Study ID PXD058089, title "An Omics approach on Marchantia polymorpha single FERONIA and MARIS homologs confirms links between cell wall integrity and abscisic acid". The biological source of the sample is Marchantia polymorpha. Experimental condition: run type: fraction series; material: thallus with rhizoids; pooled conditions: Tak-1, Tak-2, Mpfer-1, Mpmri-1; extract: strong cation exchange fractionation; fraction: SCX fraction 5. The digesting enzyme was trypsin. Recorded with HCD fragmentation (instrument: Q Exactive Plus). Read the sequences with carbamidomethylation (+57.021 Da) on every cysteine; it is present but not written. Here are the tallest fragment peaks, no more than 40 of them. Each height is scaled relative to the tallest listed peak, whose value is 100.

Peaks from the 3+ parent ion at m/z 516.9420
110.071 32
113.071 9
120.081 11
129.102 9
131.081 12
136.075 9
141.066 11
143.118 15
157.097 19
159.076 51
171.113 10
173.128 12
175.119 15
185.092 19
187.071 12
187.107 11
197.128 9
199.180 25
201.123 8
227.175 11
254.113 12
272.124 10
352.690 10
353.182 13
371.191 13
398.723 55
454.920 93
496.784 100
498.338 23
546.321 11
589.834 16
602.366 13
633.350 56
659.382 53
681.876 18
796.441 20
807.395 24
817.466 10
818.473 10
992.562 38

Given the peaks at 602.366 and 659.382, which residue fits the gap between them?
They sit 57.016 apart, and that matches glycine (G) (residue mass 57.021).

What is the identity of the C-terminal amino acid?
That is arginine (R).

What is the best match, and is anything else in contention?
DAPSSVPVHGGVTIGR 0.99

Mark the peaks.
H immonium = 110.071 | int(GV-28) = 129.102 | int(IG-28) = 143.118 | int(GV) = 157.097 | a2 = 159.076 | int(IG) = 171.113 | int(VT-28) = 173.128 | y1 = 175.119 | int(PS) = 185.092 | b2 = 187.071 | int(SV) = 187.107 | int(VP) = 197.128 | int(VT) = 201.123 | int(PSS-18) = 254.113 | int(PSS) = 272.124 | int(PSSV) = 371.191 | y8^2 = 398.723 | y14^3 = 454.920 | y10^2 = 496.784 | y11^2 = 546.321 | y12^2 = 589.834 | y6 = 602.366 | y13^2 = 633.350 | y7 = 659.382 | y14^2 = 681.876 | y8 = 796.441 | y10 = 992.562